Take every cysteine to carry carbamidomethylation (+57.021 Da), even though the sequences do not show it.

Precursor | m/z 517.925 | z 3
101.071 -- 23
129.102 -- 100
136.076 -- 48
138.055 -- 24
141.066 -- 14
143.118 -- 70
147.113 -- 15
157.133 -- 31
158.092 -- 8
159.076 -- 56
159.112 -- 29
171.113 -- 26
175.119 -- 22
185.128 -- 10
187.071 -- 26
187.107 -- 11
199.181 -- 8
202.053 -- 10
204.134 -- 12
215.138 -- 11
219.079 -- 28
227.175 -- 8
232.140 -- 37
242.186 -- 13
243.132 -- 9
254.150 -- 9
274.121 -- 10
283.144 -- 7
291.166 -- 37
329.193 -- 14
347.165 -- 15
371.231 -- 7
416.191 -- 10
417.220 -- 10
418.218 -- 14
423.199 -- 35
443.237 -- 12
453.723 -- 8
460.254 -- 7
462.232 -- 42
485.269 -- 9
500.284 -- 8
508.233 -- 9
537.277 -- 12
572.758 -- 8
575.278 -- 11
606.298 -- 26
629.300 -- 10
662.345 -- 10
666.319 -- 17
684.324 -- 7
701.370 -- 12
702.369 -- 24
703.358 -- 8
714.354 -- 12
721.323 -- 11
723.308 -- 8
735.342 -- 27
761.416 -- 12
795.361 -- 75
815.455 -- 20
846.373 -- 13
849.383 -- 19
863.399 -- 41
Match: ALSGNNAQDGHLAAGR, 0.30; or other, 0.70
Neutral mass: 1550.753 Da
Fragment matches: 232.14 is y2, 157.13 is a2, 101.07 is Imm-Q, 175.12 is y1, 185.13 is b2, 254.15 is b3-H2O, 158.09 is y1-NH3, 453.72 is y9-H2O²⁺, 684.32 is y14²⁺

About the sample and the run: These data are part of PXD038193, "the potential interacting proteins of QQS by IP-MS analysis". Origin (species): Arabidopsis thaliana. The sample: material: anthers; time: flower stage 12-15; genotype: QQS overexpression (35S:QQS-Flag); extract: anti-FLAG immunoprecipitation. Protein cleavage by trypsin. Acquisition: HCD on LTQ.